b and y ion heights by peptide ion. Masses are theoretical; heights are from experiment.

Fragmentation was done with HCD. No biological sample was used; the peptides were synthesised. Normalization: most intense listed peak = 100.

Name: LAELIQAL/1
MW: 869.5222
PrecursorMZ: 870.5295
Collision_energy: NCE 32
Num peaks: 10
132.1019 7 y1
185.1284 24 b2
314.1711 100 b3
331.1976 8 y3
427.2551 76 b4
444.2816 4 y4
540.3392 12 b5
557.3657 2 y5
668.3978 4 b6
739.4349 6 b7

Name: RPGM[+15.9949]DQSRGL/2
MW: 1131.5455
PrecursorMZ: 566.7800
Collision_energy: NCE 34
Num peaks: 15
132.1019 6 y1
189.1234 18 y2
254.1611 20 b2
311.1826 4 b3
345.2245 2 y3
472.7220 27 b8²⁺
488.7295 6 y9²⁺
501.2327 10 b9²⁺
560.3151 100 y5
573.2449 41 b5
675.3420 10 y6
701.3035 12 b6
788.3356 8 b7
879.3989 8 y8
976.4517 14 y9

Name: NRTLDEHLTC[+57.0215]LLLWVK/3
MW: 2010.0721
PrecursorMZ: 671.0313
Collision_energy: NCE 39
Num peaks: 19
147.1128 59 y1
246.1812 28 y2
271.1513 7 b2
432.2605 22 y3
433.7094 59 b7²⁺
490.2514 29 b8²⁺
540.7753 27 b9²⁺
545.3446 10 y4
573.3412 5 y9²⁺
600.3100 99 b5
620.7906 83 b10²⁺
677.3326 49 b11²⁺
729.3526 100 b6
733.8746 19 b12²⁺
790.4167 7 b13²⁺
866.4115 28 b7
931.5434 5 y7
979.4955 11 b8
1032.5911 5 y8

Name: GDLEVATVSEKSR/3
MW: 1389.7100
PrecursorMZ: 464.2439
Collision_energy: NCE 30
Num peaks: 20
173.0557 17 b2
175.1190 7 y1
262.1510 7 y2
286.1397 18 b3
303.6639 11 y5²⁺
353.1981 17 y6²⁺
390.2459 15 y3
403.7220 48 y7²⁺
415.1823 7 b4
439.2405 95 y8²⁺
488.7747 84 y9²⁺
519.2885 16 y4
553.2960 53 y10²⁺
606.3206 100 y5
609.8381 12 y11²⁺
667.3515 1 y12²⁺
705.3890 43 y6
806.4366 50 y7
877.4738 47 y8
976.5422 8 y9

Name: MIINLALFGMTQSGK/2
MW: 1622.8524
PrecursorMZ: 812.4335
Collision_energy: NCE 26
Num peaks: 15
245.1318 43 b2
358.2159 9 b3
472.2588 25 b4
520.2725 14 y5
585.3429 25 b5
651.3130 10 y6
656.3800 25 b6
708.3345 60 y7
769.4641 9 b7
855.4029 88 y8
968.4870 72 y9
1039.5240 100 y10
1152.6082 19 y11
1266.6511 45 y12
1379.7351 27 y13